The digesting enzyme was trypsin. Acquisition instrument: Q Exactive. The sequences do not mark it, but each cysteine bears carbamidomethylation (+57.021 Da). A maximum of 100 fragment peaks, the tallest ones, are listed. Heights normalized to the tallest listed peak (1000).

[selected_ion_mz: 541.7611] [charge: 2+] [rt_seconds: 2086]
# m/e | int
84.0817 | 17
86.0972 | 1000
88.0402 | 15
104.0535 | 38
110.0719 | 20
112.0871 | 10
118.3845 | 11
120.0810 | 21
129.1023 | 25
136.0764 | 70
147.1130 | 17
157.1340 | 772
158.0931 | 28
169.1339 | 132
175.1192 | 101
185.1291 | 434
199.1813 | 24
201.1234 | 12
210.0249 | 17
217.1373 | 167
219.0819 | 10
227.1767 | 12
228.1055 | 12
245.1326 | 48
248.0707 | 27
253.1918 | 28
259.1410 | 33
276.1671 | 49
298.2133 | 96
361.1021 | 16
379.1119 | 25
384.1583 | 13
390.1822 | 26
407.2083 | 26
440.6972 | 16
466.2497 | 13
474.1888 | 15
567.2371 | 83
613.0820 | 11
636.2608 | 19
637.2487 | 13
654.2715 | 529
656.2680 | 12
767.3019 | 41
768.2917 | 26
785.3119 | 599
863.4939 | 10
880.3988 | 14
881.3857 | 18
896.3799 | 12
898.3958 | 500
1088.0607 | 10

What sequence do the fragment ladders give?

Precursor m/z = 541.7611, charge = 2+, neutral mass = 1081.508 Da.

Here is the y series, read from the C-terminus and starting from water plus a proton (19.018):
y1 175.1192: +156.1014 = R
y2 276.1671: +101.0479 = T
y3 407.2083: +131.0412 = M
y4 567.2371: +160.0288 = C(+57.02)
y5 654.2715: +87.0344 = S
y6 785.3119: +131.0404 = M
y7 898.3958: +113.0839 = L/I
From: last y ion; to: whole peptide (MH+); difference: 184.12 = perhaps A + L/I (order unknown)

b ladder as read from the N-terminus, with a proton (1.007) as the base:
b2 185.1291: +184.1218 = perhaps A + L/I (order unknown)
b3 298.2133: +113.0842 = L/I

So far the sequence reads [184.1218 Da]LMSCMTR, with masses in place of the unread parts. Any L could be I.

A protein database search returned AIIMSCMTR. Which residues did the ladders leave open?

184.1218 Da is AI, whose residues add up to 184.121.
Whole peptide: calculated 1081.508 Da, measured 1081.508.

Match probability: 0.99
Peak assignments:
mz,ion
86.10,imm L/I
104.05,imm M
112.09,imm R-NH3
157.13,a2
158.09,y1-NH3
175.12,y1
185.13,b2
199.18,int(II-CO)
217.14,int(IM-CO)
219.08,int(MS)
227.18,int(II)
245.13,int(IM)
248.07,int(SC)
259.14,y2-NH3
276.17,y2
298.21,b3
361.10,int(MSC-H2O)
379.11,int(MSC)
384.16,y6-H2O++
390.18,y3-NH3
407.21,y3
440.70,y7-H2O++
567.24,y4
636.26,y5-H2O
637.25,y5-NH3
654.27,y5
767.30,y6-H2O
768.29,y6-NH3
785.31,y6
898.40,y7